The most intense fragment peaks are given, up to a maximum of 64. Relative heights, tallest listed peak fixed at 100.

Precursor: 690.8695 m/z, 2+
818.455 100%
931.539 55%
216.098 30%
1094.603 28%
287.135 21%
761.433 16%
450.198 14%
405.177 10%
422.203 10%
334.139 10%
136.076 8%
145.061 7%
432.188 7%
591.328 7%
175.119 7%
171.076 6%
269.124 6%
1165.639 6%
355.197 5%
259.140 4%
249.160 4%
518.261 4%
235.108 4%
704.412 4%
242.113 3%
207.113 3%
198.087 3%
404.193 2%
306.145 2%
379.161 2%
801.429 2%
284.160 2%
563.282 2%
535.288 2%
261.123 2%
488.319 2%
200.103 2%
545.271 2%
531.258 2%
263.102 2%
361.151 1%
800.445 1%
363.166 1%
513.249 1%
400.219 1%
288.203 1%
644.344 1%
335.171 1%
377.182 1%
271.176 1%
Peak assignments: 136.076 [imm. Y]; 145.061 [b2]; 175.119 [y1]; 198.087 [b3-H2O]; 200.103 [internal GAA]; 207.113 [internal AY-CO]; 216.098 [b3]; 235.108 [internal AY]; 259.140 [a4]; 269.124 [b4-H2O]; 271.176 [y2-NH3]; 287.135 [b4]; 288.203 [y2]; 306.145 [internal AAY]; 363.166 [internal GAAY]; 422.203 [a5]; 432.188 [b5-H2O]; 450.198 [b5]; 488.319 [y4]; 535.288 [a6]; 545.271 [b6-H2O]; 563.282 [b6]; 591.328 [y5]; 704.412 [y6]; 761.433 [y7]; 800.445 [y8-H2O]; 801.429 [y8-NH3]; 818.455 [y8]; 931.539 [y9]; 1094.603 [y10]; 1165.639 [y11]
Candidates:
#1 SGAAYIGGICSLLR [0.99]
Modified residues: none; Elemental formula: C60H101N17O18S; Calculated mass: 1379.7231 Da; Cleavages seen: 11 of 13; Taxon: Mus musculus; Observed mass: 1379.724 Da; Order taken from the database: S1-G2, S11-L12

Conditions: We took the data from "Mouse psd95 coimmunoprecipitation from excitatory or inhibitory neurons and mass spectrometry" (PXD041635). Organism of origin: Mus musculus. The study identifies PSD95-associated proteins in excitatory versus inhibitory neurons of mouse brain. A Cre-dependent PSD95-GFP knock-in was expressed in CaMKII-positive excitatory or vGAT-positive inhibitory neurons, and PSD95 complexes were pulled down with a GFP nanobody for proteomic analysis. Digest: trypsin. Fragmentation by HCD; spectra measured on LTQ.